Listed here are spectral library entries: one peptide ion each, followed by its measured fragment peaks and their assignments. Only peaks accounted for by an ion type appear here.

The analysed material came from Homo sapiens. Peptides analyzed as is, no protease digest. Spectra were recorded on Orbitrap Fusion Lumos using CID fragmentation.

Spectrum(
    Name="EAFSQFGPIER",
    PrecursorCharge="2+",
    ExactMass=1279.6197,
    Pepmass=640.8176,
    mass=[302.1498,304.1617,330.1448,348.1552,363.1659,414.7210,417.1767,423.7279,435.1870,458.7293,467.2430,514.2986,531.7717,532.2706,540.7779,545.2361,563.2465,571.3202,692.3047,710.3152,718.3889,749.3268,767.3365,829.4208,846.4481,916.4601,933.4802,959.4620,977.4764,1080.5472,1088.5026,1106.5135],
    intensity=[3,10,7,3,4,2,8,2,2,2,4,38,2,2,15,17,9,100,36,15,82,11,9,2,16,2,21,4,3,5,2,3],
    ion=["int(FGP)","y2","b3-H2O","b3","int(FSQ)","y7-H2O^2","b4-H2O","y7^2","b4","y8-NH3^2","y8^2","y4","y9-H2O^2","y9-H2O^2 iso1","y9^2","b5-H2O","b5","y5","b6-H2O","b6","y6","b7-H2O","b7","y7-NH3","y7","y8-NH3","y8","b9-H2O","b9","y9","b10-H2O","b10"]
)
Estimated confidence: 99%

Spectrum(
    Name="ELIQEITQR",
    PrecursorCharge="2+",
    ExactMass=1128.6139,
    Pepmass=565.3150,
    mass=[175.1189,215.1389,225.1232,242.1496,243.1336,258.1081,303.1772,338.2073,343.1968,355.2337,356.2178,371.1924,378.7036,387.1980,387.7086,404.2249,435.7362,444.2507,466.2664,484.2769,517.3091,595.3083,613.3188,646.3519,708.3928,726.4034,757.3840,774.4106,809.4397,827.4507,887.4948,955.5068],
    intensity=[4,7,4,10,10,7,15,11,2,3,6,9,15,5,15,100,3,27,11,4,39,38,7,60,24,13,6,55,10,3,17,3],
    ion=["y1","a2","b2-H2O","int(IQ)","b2","int(QE)","y2","b3-H2O","int(ITQ)","int(LIQ)","b3","int(IQE)","y6-H2O^2","y3-NH3","y6^2","y3","y7-NH3^2","y7^2","b4-H2O","b4","y4","b5-H2O","b5","y5","b6-H2O","b6","y6-NH3","y6","b7-H2O","b7","y7","b8"]
)
Estimated confidence: 99%